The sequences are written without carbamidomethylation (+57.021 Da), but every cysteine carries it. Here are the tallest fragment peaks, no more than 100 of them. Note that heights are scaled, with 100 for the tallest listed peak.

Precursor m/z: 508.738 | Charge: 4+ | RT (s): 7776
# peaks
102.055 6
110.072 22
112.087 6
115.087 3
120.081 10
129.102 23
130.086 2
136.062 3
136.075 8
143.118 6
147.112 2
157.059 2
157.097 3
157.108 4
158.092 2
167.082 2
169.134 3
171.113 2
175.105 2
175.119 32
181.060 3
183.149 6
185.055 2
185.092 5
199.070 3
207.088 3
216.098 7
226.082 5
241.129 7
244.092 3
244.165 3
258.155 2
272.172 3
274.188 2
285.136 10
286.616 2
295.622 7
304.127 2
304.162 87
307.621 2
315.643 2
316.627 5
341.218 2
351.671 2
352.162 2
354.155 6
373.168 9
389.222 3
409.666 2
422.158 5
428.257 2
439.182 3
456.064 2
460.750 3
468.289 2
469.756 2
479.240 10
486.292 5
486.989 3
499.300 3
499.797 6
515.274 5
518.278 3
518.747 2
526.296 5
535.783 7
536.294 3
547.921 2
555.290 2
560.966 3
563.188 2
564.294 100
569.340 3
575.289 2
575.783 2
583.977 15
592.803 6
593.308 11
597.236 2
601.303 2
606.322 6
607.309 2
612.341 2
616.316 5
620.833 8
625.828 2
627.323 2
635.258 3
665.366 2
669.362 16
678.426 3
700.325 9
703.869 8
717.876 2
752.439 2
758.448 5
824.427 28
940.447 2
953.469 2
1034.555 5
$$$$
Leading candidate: NEFHS(+79.97)PIGLTRPSPDER
Confidence: almost certain
Mods: phosphorylation on S5; Calculated monoisotopic mass: 2030.9211 Da; Cleavages seen: 9 of 16; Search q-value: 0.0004; Source protein: Myocyte-specific enhancer factor 2C (MEF2C, Q06413); Protein positions: 441-457; Neutral mass: 2030.923 Da
Annotation: {"564.29": "y10^2", "304.16": "y2", "175.12": "y1", "110.07": "imm H", "669.36": "y12^2", "120.08": "imm F", "479.24": "y8^2", "285.14": "int FH", "700.33": "y6", "703.87": "y13-H3PO4^2", "620.83": "y11^2", "216.10": "a2", "535.78": "y9^2", "102.06": "imm E", "143.12": "int IG-CO", "112.09": "imm R-NH3", "185.09": "int PS", "226.08": "b2-H2O", "157.11": "y1-H2O", "157.10": "int PS-CO", "244.09": "b2", "258.16": "int TR", "167.08": "int PS-H2O", "158.09": "y1-NH3", "597.24": "b5-H3PO4", "468.29": "int LTRP", "171.11": "int IG", "555.29": "y10-H2O^2", "940.45": "y8-NH3"}

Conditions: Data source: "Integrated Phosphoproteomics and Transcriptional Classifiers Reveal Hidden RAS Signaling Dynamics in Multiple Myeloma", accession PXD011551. This one is from Homo sapiens. Phosphoproteomics of human multiple myeloma cell lines to study RAS-related signaling. Here two lines, MM.1S and AMO-1, are profiled in three biological replicates each, label-free. Sample conditions: health: multiple myeloma; strain: MM.1S; extract: phosphopeptide enrichment (Fe3+-IMAC). Protease for the digest: trypsin. The mass spectrometer used was Q Exactive Plus, with HCD as the fragmentation method.